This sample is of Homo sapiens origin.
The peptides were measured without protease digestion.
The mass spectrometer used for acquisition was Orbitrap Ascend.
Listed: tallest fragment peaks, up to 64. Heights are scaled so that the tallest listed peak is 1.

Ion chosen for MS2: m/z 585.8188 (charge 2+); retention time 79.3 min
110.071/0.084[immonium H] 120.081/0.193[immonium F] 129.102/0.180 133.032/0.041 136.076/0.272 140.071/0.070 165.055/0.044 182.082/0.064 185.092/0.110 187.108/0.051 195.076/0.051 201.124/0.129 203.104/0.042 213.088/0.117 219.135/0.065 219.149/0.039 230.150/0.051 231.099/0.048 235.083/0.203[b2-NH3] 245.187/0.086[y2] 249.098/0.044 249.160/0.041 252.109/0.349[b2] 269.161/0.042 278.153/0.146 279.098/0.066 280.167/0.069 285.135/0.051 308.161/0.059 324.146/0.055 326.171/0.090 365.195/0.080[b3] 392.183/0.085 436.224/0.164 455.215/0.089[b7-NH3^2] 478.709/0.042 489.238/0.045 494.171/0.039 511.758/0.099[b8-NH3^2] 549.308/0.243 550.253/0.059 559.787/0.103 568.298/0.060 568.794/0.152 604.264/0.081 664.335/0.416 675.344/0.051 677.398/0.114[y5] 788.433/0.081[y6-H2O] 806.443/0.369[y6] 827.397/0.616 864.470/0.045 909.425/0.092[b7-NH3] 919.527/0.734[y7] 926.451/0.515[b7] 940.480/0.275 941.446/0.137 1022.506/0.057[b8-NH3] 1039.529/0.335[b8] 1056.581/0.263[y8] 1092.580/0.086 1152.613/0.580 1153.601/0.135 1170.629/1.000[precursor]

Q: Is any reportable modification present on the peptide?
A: No modification to report.

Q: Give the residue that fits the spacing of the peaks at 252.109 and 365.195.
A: The interval measures 113.086 and matches leucine or isoleucine (L/I), residue mass 113.084.

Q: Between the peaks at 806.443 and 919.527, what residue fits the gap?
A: The gap amounts to 113.084; the matching residue is leucine or isoleucine (L/I) at residue mass 113.084.

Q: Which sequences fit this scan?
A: NHIERFELL
ID confidence: almost certain
Not ruled out: n/a
Probably co-isolated: ETIYDLGTKM, 2+, precursor 585.79. Ions: 231.099 [b2] | 278.153 [y2] | 436.224 [y4] | 549.308 [y5] | 664.335 [y6] | 827.397 [y7] | 940.480 [y8]